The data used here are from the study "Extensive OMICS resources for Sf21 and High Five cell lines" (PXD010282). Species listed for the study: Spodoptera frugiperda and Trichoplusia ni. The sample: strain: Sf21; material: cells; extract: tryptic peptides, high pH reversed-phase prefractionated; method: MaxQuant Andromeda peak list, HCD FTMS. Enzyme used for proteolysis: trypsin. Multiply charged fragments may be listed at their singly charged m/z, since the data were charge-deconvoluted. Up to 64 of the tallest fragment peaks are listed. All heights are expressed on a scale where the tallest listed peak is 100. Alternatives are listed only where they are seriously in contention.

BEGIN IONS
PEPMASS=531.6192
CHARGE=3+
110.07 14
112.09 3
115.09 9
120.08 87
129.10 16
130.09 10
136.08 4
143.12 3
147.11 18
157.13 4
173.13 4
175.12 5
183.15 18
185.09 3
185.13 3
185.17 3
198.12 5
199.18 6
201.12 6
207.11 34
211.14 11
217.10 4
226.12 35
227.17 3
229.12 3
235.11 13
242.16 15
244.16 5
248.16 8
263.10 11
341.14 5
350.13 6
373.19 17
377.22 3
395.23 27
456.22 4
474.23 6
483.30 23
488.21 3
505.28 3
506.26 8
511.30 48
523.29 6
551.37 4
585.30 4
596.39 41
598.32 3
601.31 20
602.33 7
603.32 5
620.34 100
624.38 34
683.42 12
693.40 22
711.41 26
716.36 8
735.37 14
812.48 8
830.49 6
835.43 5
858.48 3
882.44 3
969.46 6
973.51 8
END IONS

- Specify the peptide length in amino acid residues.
  It has 14 residues.

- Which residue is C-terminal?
  Lysine, i.e. K.

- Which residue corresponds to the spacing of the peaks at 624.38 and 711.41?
  With a residue mass of 87.03, serine (S) matches the gap of 87.03.

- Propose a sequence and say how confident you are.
  GSRPLLSFDPQFTK [near certain, 99%]

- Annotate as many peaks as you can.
  imm(R-NH3) 112.09, imm(F) 120.08, y1-H2O 129.10, y1-NH3 130.09, y1 147.11, internal LS-CO 173.13, internal PL-CO 183.15, internal PQ-CO 198.12, internal LL-CO 199.18, internal LS 201.12, internal SF-CO 207.11, internal PL 211.14, internal SF-H2O 217.10, internal PQ 226.12, internal LL 227.17, internal SF 235.11, y2 248.16, internal FD 263.10, internal DPQ 341.14, internal SFD 350.13, internal PQF 373.19, y3-H2O 377.22, y3 395.23, internal PQFT 474.23, a5 483.30, internal FDPQ 488.21, y4-H2O 505.28, y4-NH3 506.26, b5 511.30, y4 523.29, a6 596.39, y10++ 598.32, y5-H2O 602.33, y5-NH3 603.32, y5 620.34, b6 624.38, a7 683.42, b7-H2O 693.40, b7 711.41, y6 735.37, a8 830.49, b8 858.48, y7 882.44, y8 969.46, b9 973.51

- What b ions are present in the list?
  b5, b6, b7, b8 and b9.

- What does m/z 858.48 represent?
  m/z 858.48 is identified as b8, representing the first 8 residues (GSRPLLSF), charge 1+.

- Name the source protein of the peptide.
  Ribosome biogenesis protein BRX1 homolog (LOC118281648, A0A9R0DKB6, Spodoptera frugiperda), residues 150 to 163; number of other genes with the same peptide: 2.